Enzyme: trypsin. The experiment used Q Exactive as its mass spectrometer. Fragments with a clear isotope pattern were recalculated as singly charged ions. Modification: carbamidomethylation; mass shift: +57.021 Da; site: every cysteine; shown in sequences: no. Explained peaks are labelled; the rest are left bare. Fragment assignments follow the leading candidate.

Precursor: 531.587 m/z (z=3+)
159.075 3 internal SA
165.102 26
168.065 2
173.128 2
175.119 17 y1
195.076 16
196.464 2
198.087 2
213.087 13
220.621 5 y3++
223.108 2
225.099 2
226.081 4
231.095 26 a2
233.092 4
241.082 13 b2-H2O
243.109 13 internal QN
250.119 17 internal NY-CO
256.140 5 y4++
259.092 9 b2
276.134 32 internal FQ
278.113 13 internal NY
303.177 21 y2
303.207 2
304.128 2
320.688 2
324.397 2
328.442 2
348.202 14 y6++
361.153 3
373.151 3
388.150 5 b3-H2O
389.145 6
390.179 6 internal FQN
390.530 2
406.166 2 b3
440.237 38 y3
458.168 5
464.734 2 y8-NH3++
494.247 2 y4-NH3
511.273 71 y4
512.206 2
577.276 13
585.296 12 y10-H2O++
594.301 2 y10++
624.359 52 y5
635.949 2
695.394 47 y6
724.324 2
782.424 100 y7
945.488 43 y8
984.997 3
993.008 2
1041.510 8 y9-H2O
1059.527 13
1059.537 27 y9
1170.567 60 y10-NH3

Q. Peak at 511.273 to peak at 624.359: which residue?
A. The observed gap, 113.086, agrees with the residue mass of leucine or isoleucine (L/I), 113.084.

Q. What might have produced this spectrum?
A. EEFQNYSALAHQR
Assignment confidence: very high

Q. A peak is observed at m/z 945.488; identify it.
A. The ion observed at m/z 945.488 is y8. It represents the last 8 residues (YSALAHQR), charge 1+.

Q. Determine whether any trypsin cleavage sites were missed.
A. It has none.

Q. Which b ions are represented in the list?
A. b2 and b3.

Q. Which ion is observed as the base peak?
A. The m/z 782.424 peak is y7, meaning the last 7 residues (SALAHQR), charge 1+.